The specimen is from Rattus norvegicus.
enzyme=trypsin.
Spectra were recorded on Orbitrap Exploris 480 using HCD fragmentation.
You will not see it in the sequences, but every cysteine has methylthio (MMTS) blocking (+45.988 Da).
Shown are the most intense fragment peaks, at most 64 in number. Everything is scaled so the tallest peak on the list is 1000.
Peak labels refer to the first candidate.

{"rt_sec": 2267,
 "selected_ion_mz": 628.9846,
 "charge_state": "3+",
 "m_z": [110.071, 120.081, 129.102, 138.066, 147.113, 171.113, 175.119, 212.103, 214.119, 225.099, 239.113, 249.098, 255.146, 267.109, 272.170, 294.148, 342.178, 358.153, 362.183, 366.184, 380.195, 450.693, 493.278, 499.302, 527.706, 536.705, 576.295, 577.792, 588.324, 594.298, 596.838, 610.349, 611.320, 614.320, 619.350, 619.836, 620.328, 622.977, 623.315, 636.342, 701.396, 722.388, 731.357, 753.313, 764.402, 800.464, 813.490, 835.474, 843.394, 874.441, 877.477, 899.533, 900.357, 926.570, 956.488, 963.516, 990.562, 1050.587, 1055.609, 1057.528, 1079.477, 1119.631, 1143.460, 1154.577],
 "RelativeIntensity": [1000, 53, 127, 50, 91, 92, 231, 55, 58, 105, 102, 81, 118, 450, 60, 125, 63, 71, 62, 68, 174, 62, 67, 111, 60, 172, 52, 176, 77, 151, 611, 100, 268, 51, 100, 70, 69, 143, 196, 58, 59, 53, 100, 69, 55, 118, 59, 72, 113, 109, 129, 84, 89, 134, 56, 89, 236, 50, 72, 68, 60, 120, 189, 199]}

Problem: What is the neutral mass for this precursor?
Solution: 1883.932 Da, where the mass equals 3 times (m/z − 1.00728).

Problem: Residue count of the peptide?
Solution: The peptide has 17 residues.

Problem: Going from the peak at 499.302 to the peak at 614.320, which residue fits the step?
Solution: The interval measures 115.018 and matches aspartate (D), residue mass 115.027.

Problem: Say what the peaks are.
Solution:
y1	175.119
y4	499.302
y5	614.320
y7	843.394
y8	956.488
y9	1057.528
y10	1154.577
y10^2	577.792
y16^2	874.441
b2	225.099
b6	594.298
b7	731.357
b7^2	366.184
b6-H2O	576.295
precursor-H2O^3	622.977
precursor-NH3^3	623.315
Imm-H	110.071

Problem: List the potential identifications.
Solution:
1) HSALGQHPTINDDLPNR | near certain, 98%

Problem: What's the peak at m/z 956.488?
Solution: m/z 956.488 is y8: the last 8 residues (INDDLPNR), charge 1+.

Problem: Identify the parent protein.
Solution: Flavin-containing monooxygenase 5 (Fmo5, Q8K4C0), residues 276 to 292.